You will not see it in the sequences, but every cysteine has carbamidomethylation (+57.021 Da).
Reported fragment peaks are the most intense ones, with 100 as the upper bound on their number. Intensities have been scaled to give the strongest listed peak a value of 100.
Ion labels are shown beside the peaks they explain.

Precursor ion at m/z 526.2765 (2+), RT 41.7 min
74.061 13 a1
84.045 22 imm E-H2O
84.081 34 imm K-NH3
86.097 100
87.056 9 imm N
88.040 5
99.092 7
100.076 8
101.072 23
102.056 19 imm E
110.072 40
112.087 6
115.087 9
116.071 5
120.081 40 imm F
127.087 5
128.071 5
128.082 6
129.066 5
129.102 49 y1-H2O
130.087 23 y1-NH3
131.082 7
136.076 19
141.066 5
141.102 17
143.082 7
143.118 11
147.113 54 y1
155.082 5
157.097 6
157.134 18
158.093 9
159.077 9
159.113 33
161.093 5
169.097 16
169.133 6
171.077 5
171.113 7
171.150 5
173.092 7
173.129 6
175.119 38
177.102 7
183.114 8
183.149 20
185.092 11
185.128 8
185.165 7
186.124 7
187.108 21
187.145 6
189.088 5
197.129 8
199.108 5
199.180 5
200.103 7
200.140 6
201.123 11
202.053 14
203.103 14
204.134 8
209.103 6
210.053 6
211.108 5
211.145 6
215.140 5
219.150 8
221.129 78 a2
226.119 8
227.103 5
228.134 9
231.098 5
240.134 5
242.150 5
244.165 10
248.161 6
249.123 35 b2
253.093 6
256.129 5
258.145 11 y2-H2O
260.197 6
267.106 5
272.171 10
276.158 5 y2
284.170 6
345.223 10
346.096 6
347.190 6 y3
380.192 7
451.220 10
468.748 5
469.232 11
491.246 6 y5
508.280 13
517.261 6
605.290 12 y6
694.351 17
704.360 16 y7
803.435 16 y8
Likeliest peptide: TFVVNGSAEK (prob. 99%)
Elemental formula: C46H74N12O16
Error: +3.7 ppm
Bonds covered: 7 of 9
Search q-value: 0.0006
Residues whose order the peaks leave open: T1-F2, G6-S7

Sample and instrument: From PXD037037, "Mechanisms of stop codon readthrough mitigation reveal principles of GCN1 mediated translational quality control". Species listed for the study: Caenorhabditis elegans and Homo sapiens. Protein cleavage by trypsin. The instrument in this experiment was Q Exactive HF; ions were fragmented by HCD.